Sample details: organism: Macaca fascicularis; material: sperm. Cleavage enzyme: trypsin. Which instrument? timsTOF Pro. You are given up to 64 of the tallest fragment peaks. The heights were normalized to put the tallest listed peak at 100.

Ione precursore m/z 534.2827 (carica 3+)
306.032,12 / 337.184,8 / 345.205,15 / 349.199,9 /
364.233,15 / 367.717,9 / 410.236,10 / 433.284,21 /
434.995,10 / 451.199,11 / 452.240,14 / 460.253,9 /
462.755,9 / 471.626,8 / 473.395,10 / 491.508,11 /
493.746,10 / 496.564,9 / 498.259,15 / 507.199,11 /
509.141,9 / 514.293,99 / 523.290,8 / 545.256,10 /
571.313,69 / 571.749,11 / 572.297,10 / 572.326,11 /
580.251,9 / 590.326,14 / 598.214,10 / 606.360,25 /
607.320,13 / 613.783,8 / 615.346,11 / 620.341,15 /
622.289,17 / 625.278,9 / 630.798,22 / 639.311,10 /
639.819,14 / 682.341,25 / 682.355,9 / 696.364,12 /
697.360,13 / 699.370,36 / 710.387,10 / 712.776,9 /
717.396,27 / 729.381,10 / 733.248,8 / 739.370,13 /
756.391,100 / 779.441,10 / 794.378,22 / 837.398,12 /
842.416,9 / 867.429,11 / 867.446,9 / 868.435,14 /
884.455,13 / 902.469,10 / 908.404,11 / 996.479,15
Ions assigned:
756.391  y7
514.293  y4
571.313  y5
699.370  y6
717.396  b6
682.341  y6-NH3
630.798  y11-NH3++
884.455  y8
739.370  y7-NH3
867.429  y8-NH3
902.469  b8
639.311  y11++
What it could be:
1) PLLHQQQGQGPLER, strong
Elemental formula: C69H113N23O21; Calculated monoisotopic mass: 1599.8481 Da; Intensity explained: 42%; Bond coverage: 6 of 13; Precursor neutral mass: 1599.826 Da; Order taken from the database: P1-L3, H4-Q6, P11-R14